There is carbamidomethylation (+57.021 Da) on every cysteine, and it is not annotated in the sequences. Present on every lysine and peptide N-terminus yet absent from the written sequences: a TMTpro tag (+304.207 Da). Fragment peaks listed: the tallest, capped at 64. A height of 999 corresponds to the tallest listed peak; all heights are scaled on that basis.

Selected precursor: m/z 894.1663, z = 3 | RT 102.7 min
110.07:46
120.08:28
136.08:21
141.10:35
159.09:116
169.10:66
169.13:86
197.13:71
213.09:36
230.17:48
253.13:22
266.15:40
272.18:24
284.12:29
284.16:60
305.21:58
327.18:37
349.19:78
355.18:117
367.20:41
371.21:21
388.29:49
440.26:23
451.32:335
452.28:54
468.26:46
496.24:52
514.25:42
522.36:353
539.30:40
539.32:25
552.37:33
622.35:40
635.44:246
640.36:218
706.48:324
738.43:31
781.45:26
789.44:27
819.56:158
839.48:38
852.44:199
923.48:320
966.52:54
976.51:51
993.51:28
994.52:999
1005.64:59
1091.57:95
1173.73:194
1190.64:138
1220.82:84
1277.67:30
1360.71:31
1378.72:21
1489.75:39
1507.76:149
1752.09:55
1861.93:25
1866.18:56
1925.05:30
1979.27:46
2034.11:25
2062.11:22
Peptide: FSTPDAAPVSTEPAWLALAK (99%)
Chemical formula: C112[13C]14H196N24[15N]4O35
Error: +0.1 ppm
Intensity explained: 84%
Bond coverage: 17 of 19
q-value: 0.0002
Precursor neutral mass: 2679.477 Da
Stretches of unproven order: P4-D5, P13-A14
Peaks accounted for: y1 (451.32) | y2 (522.36) | y3 (635.44) | y4 (706.48) | y5 (819.56) | y6 (1005.64) | y8 (1173.73) | b1 (452.28) | b2 (539.32) | b3 (640.36) | b5 (852.44) | b6 (923.48) | b7 (994.52) | b8 (1091.57) | b9 (1190.64) | b10 (1277.67) | b11 (1378.72) | b12 (1507.76) | b15 (1861.93) | b3-18 (622.35) | b7-18 (976.51) | b11-18 (1360.71) | b12-18 (1489.75) | a7 (966.52) | int AP-28 (141.10) | int AP (169.10) | int PV-28 (169.13) | int PV (197.13) | int PD (213.09) | int PVS-18 (266.15) | int PDA (284.12) | int PVS (284.16) | int PAW (355.18) | int AWL (371.21) | int PAWL (468.26) | int PVSTE (514.25) | int PAWLA (539.30) | immonium F (120.08) | immonium W (159.09) | intact tag (305.21)

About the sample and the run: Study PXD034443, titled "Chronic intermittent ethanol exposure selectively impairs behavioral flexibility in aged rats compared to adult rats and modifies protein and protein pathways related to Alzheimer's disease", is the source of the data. The sample derives from Rattus norvegicus. Experimental condition: material: hippocampus; time: young adult (8 weeks old at start); tmt mix: ethanol gavage and water gavage rats; fraction: 9. The peptides result from digestion with trypsin. What were the spectra measured on? Q Exactive HF.